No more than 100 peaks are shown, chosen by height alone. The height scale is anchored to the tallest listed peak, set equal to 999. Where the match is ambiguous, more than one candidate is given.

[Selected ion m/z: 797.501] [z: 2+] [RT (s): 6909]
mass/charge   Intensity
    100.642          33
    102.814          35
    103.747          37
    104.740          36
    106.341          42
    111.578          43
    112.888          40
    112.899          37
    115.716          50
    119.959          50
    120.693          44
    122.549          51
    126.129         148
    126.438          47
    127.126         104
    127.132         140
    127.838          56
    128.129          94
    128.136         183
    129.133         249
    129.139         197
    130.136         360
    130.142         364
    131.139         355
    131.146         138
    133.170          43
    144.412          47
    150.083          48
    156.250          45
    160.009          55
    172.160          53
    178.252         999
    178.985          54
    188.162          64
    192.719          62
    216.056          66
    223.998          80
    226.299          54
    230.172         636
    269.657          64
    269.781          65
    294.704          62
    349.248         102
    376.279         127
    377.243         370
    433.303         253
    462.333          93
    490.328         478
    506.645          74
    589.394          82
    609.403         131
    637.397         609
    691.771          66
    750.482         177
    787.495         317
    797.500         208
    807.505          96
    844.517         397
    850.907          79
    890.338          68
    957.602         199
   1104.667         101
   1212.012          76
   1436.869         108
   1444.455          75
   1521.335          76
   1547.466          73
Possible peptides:
1. [TMT6plex]-FIFLGPTGVGK[TMT6plex]: medium
2. [TMT6plex]-FLFLGPTGVGK[TMT6plex]: very low
Mass alone cannot separate the I and L versions.
Observed mass: 1592.987 Da
Ion assignments (best match): 126.129 = tag reporter, 127.126 = tag reporter, 127.132 = tag reporter, 128.129 = tag reporter, 128.136 = tag reporter, 129.133 = tag reporter, 129.139 = tag reporter, 130.136 = tag reporter, 130.142 = tag reporter, 131.139 = tag reporter, 131.146 = tag reporter, 230.172 = cleaved tag, 349.248 = a1, 376.279 = y1, 377.243 = b1, 433.303 = y2, 462.333 = a2, 490.328 = b2, 589.394 = y4, 609.403 = a3, 637.397 = b3, 750.482 = b4, 787.495 = y6, 797.500 = precursor^2, 807.505 = b5, 844.517 = y7, 957.602 = y8, 1104.667 = y9

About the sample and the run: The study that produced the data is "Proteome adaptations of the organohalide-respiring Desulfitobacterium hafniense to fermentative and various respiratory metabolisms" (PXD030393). The sample material stems from Desulfitobacterium hafniense DCB-2. The sample: strain: DCB-2; material: cells; extract: OFF-Gel peptide fraction; fraction: 12. The proteins had been digested by trypsin. Data were collected with HCD fragmentation on Orbitrap Fusion Lumos.